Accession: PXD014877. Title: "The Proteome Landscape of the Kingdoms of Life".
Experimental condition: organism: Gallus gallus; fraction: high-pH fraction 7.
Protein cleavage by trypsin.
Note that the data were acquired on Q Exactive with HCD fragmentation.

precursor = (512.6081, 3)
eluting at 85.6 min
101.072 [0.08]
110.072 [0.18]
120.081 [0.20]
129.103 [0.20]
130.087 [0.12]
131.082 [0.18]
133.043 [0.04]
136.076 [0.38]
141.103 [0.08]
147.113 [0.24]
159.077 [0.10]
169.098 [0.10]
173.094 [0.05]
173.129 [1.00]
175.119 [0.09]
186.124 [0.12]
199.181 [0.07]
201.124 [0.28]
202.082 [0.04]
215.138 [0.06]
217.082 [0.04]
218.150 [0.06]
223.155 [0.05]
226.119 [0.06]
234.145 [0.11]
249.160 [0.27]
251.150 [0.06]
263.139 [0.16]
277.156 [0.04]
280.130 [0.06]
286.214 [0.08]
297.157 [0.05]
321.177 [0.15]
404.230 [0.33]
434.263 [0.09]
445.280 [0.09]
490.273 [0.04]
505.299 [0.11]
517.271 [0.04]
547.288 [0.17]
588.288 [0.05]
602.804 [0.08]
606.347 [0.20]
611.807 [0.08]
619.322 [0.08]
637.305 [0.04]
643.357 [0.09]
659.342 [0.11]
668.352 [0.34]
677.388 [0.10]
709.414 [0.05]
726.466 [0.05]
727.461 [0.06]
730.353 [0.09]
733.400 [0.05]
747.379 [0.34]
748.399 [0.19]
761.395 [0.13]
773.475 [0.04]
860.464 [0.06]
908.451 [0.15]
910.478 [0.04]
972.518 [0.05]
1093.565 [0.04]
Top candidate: SLLEK[Carbamidomethyl]C[Carbamidomethyl]AATALSSK
P(correct): 90%
Also possible: nothing close
Modifications: carbamidomethylation on K5 and carbamidomethylation on C6; Formula: C64H114N18O23S; Calculated mass: 1534.8025 Da; Matched intensity: 46%; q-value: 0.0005; Source protein: T-complex protein 1 subunit eta (CCT7, Q5ZJK8); Organism: Gallus gallus; Order taken from the database: S1-L2, C6-A7
Assignments:
- 129.103: y1-H2O
- 130.087: y1-NH3
- 133.043: Imm-C(cam)
- 147.113: y1
- 173.094: int. AT
- 173.129: a2
- 201.124: b2
- 234.145: y2
- 286.214: a3
- 321.177: y3
- 434.263: y4
- 505.299: y5
- 547.288: y10++
- 602.804: y11-H2O++
- 606.347: y6
- 611.807: y11++
- 659.342: y12-H2O++
- 668.352: y12++
- 677.388: y7
- 908.451: y9
- 1093.565: y10